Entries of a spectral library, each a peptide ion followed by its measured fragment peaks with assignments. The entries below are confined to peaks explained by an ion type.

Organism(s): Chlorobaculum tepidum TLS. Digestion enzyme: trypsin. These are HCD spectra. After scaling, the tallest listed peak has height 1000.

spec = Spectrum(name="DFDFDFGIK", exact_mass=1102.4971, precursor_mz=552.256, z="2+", msms=[(235.108, 1000, "a2"), (245.092, 29, "b2-18"), (260.197, 38, "y2"), (263.102, 158, "b2"), (317.218, 97, "y3"), (320.124, 55, "int(DFG)"), (360.118, 15, "b3-18"), (378.130, 92, "b3"), (433.207, 16, "int(DFGI)"), (464.287, 198, "y4"), (467.192, 38, "int(FDFG)"), (525.196, 10, "b4"), (579.313, 93, "y5"), (726.381, 198, "y6"), (823.398, 20, "y7-18"), (841.407, 437, "y7")])
P(correct): 99%

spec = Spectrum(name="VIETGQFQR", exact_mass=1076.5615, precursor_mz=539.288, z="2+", msms=[(185.165, 646, "a2"), (186.087, 18, "int(GQ)"), (213.160, 186, "b2"), (215.139, 36, "int(IE-28)"), (243.134, 42, "int(IE)"), (269.125, 11, "int(TGQ-18)"), (276.135, 13, "int(QF)"), (286.151, 28, "y2-17"), (287.135, 34, "int(TGQ)"), (303.178, 39, "y2"), (309.653, 17, "y5-17^2+"), (342.202, 25, "b3"), (344.182, 10, "int(IET)"), (359.682, 33, "y6-18^2+"), (368.690, 13, "y6^2+"), (450.247, 68, "y3"), (480.749, 11, "y8-18^2+"), (561.279, 12, "y4-17"), (578.305, 36, "y4"), (618.298, 13, "y5-17"), (635.326, 195, "y5"), (718.356, 36, "y6-18"), (736.373, 434, "y6"), (847.405, 166, "y7-18"), (848.393, 52, "y7-17"), (865.415, 1000, "y7"), (960.484, 13, "y8-18"), (978.498, 92, "y8")])
P(correct): 99%